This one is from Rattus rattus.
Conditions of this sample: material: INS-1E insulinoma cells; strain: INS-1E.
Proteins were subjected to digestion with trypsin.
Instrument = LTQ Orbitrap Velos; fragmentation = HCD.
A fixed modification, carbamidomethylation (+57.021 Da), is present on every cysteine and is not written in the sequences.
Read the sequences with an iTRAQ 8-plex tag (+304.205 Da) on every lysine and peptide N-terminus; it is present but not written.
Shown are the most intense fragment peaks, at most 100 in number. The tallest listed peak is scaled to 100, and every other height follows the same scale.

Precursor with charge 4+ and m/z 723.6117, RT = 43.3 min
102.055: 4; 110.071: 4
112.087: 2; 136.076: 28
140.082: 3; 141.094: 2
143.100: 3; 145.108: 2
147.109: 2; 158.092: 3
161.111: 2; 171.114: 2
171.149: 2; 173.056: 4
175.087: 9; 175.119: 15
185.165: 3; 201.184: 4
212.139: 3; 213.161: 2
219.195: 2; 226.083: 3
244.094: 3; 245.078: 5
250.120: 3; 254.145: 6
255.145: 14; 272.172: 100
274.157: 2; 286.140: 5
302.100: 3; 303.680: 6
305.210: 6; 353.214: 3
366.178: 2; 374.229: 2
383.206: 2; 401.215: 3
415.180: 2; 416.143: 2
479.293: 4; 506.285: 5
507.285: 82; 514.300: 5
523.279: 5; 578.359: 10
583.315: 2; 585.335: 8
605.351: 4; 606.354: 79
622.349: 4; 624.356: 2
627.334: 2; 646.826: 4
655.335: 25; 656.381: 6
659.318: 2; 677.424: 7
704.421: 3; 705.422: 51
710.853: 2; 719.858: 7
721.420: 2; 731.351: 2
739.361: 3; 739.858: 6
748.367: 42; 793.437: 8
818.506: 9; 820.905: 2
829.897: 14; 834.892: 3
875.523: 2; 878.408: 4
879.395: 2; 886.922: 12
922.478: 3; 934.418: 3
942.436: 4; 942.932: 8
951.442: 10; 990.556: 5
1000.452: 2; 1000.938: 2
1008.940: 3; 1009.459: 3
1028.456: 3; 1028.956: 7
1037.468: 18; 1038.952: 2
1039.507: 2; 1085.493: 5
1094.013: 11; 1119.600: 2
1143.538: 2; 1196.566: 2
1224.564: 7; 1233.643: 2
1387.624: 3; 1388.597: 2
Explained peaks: 175.12: y1, 272.17: y2, 401.22: y3, 514.30: y4, 585.34: y5, 656.38: y6, 793.44: y7, 922.48: y8, 583.32: y10^2+, 655.34: y12^2+, 719.86: y13^2+, 748.37: y14^2+, 829.90: y15^2+, 886.92: y16^2+, 951.44: y17^2+, 1008.94: y18^2+, 1037.47: y19^2+, 1094.01: y20^2+, 1143.54: y21^2+, 507.29: b1, 606.35: b2, 705.42: b3, 818.51: b4, 875.52: b5, 990.56: b6, 1119.60: b7, 1233.64: b8, 158.09: y1-NH3, 255.15: y2-NH3, 383.21: y3-H2O, 646.83: y12-NH3^2+, 710.85: y13-H2O^2+, 739.36: y14-H2O^2+, 739.86: y14-NH3^2+, 820.91: y15-H2O^2+, 878.41: y16-NH3^2+, 942.44: y17-H2O^2+, 942.93: y17-NH3^2+, 1000.45: y18-NH3^2+, 1028.46: y19-H2O^2+, 1028.96: y19-NH3^2+, 1085.49: y20-NH3^2+, 479.29: a1, 578.36: a2, 677.42: a3, 171.11: IG internal, 173.06: GD internal, 185.17: VI-CO internal, 213.16: VI internal, 226.08: EN-H2O internal, 244.09: EN internal, 245.08: DE internal, 286.14: IGD internal, 302.10: GDE internal, 415.18: IGDE internal, 416.14: GDEN internal, 102.06: imm(E), 110.07: imm(H), 112.09: imm(R-NH3), 136.08: imm(Y), 305.21: tag ion, 1000.94: y18-NH3^2+ M+1, 1009.46: y18^2+ M+1
ID: W(+15.99)VVIGDENYGEGSSREHAALEPR [good]
Elemental formula: C118[13C]7H191N36[15N]O42; Calculated mass: 2890.4153 Da; Error: +0.8 ppm; Intensity explained: 86%; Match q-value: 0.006; From protein: Aconitate hydratase, mitochondrial (Aco2, Q9ER34); Protein positions: 657-679; Order not shown by the fragments: G12-S13, S14-R15